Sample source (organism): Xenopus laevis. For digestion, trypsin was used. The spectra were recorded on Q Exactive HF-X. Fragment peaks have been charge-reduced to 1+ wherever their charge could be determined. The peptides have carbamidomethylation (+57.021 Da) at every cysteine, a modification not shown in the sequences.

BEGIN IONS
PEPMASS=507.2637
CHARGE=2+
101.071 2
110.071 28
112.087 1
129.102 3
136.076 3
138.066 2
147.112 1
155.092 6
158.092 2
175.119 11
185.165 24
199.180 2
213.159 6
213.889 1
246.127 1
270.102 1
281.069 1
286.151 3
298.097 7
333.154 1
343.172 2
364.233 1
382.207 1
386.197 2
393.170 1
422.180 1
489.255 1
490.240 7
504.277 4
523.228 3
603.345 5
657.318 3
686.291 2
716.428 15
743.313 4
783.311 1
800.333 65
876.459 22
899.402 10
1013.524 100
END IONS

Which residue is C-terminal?
R (arginine).

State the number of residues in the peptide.
Length: 8 residues.

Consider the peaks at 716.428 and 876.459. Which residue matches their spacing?
Delta = 160.031; match: cysteine (C) with carbamidomethylation (residue mass 160.031).

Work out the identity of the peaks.
175.119 (y1 +R), 504.277 (y4 +TVE), 603.345 (y5 +V), 716.428 (y6 +L), 876.459 (y7 +C), 298.097 (b2 +HC), 158.092 (y1-17), 286.151 (y2-18), 393.170 (b3-18), 270.102 (a2), 1013.524 (precursor), 110.071 (imm(H)), 112.087 (imm(R-17))

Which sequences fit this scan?
HCLVTVER
How sure: 0.99

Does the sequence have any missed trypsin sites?
No missed sites.